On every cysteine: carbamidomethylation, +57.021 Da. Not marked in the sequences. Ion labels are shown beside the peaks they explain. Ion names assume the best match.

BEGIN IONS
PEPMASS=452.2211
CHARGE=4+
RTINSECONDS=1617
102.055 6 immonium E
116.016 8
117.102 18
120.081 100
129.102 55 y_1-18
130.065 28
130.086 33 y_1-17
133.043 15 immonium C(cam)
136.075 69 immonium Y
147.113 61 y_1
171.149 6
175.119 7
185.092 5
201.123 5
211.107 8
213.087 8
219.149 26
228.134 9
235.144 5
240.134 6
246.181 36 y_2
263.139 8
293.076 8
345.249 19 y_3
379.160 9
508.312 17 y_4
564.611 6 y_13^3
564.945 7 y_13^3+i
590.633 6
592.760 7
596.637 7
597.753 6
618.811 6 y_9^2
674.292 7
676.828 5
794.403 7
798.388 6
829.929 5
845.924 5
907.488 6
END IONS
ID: NPDKDERPWCYVVK (good)
Calculated mass: 1804.8567 Da
Precursor error: -0.8 ppm
Bond coverage: 6 of 13
Protein match: Hepatocyte growth factor activator serine protease (Hgfac, Q9R098)
Neutral mass: 1804.855 Da
Residues the ladder does not order: P2-D5, E6-C10

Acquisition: Taxon: Mus musculus. Enzyme: trypsin. Ion dissociation was performed by HCD.